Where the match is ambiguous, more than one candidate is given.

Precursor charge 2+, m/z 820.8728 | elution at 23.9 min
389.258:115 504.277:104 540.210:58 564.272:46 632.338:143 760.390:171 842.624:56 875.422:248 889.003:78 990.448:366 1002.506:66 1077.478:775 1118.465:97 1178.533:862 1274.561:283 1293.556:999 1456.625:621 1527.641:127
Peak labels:
y3: 389.258
y4: 504.277
y5: 632.338
y6: 760.390
y7: 875.422
y8: 990.448
y9: 1077.478
y10: 1178.533
y11: 1293.556
y12: 1456.625
y13: 1527.641
b5: 564.272
Candidate peptides:
- LAYDTSDDQQDITR	99%
Chemical formula: C67H105N19O29
Precursor mass error: -0.9 ppm
Neutral mass: 1639.731 Da
Residues whose order the peaks leave open: I12-R14

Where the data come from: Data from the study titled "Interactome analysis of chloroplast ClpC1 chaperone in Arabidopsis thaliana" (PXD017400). Sample organism: Arabidopsis thaliana. Sample details: material: rosette leaf, StrepTactin affinity eluate. Digestion was done with trypsin. Acquisition instrument: Q Exactive.